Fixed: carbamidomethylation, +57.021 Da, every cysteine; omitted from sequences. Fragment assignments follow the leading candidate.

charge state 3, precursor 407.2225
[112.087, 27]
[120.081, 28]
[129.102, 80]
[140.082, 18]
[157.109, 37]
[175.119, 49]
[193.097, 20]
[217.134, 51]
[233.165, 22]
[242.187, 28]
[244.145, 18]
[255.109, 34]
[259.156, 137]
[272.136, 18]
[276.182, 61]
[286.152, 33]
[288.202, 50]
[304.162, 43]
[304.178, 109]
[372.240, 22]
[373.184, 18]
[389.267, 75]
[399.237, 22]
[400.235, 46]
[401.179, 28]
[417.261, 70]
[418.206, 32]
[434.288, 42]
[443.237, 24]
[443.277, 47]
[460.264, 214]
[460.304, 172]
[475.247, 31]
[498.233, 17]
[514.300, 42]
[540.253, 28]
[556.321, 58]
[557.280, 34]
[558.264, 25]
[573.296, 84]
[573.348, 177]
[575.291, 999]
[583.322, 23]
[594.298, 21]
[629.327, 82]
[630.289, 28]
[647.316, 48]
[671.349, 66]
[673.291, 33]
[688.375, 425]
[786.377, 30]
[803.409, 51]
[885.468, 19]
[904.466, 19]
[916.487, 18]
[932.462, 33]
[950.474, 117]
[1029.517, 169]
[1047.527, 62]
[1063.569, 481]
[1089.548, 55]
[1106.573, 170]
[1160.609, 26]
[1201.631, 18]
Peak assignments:
Imm-R-NH3	112.087
Imm-F	120.081
a2+	276.182
y2+	288.202
b2+	304.178
a3+	389.267
y3-H2O+	399.237
b3-NH3+	400.235
int DRE	401.179
b3+	417.261
y4-NH3+	556.321
int DRER	557.280
y4+	573.348
b5-NH3+	630.289
b5+	647.316
y5-NH3+	671.349
y5+	688.375
a7+	904.466
y7+	916.487
b7+	932.462
Candidate sequences:
#1 RFLDDRERL (0.99)
Modifications: none | Error: -1.0 ppm | From protein: D-aspartate oxidase 2 (ddo-2, Q19564) | Residues: 115-123 | Species: Caenorhabditis elegans | Neutral mass: 1218.646 Da

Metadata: The sample under study is from Caenorhabditis elegans. Sample details: strain: syp-4::ha(ie29); gfp::cosa-1(meIs8); genotype: HA-tagged SYP-4, GFP-tagged COSA-1; material: meiotic nuclei from germline; time: young adult (48 hours after L1); medium: peptone-enriched nematode growth medium with E. coli OP50; treatment: bait: anti-HA antibody (SYP-4::HA); extract: anti-HA immunoprecipitation, in-gel digestion. Digestion protease: chymotrypsin.